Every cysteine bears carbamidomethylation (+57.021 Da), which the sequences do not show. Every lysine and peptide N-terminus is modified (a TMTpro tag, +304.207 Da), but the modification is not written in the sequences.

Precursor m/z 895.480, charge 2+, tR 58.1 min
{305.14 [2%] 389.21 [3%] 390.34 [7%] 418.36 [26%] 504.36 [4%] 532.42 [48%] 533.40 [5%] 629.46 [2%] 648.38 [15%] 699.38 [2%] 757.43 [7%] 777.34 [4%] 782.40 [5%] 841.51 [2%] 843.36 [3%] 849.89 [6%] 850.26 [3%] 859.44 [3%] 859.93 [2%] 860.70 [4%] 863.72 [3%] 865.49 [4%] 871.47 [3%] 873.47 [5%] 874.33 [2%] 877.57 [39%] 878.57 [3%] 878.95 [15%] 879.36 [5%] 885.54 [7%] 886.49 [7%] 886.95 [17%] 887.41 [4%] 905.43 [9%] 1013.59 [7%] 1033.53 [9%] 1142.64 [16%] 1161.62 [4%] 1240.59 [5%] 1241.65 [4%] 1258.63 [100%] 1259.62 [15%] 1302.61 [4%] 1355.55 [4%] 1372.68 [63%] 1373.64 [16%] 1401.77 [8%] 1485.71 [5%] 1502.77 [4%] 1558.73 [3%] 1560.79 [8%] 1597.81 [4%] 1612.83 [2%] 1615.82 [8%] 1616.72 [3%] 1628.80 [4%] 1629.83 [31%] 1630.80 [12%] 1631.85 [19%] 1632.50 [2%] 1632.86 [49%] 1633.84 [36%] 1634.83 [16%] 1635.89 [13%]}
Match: LNPQQQECVTLR (0.99)
Modified residues: only the fixed ones
Molecular formula: C69[13C]7H129N21[15N]2O24S
Theoretical neutral mass: 1788.9477 Da
Share of listed intensity explained: 54%
Backbone bonds with an ion: 11 of 11
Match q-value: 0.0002
Neutral mass: 1788.945 Da
Fragment annotation:
y10: 1258.63
y11: 1372.68
b2: 532.42
b1: 418.36
y11 isotope: 1373.64
b7: 1142.64
y5: 648.38
y10 isotope: 1259.62
y8: 1033.53
y7: 905.43
b9: 1401.77
b11: 1615.82
b6: 1013.59
b4: 757.43
a1: 390.34
b5: 885.54
b10-NH3: 1485.71
y10-H2O: 1240.59
b2 isotope: 533.40
y6: 777.34
y9: 1161.62
b8: 1302.61
b10: 1502.77
a2: 504.36
b11-H2O: 1597.81
b11 isotope: 1616.72
b3: 629.46

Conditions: organism=Streptomyces formicae. Conditions of this sample: material: whole-cell biomass; medium: SFM agar; time: 5 days growth. enzyme=trypsin. For these measurements the instrument was Orbitrap Eclipse and fragmentation was done by CID. Expect fragment mass errors of up to 0.5 m/z.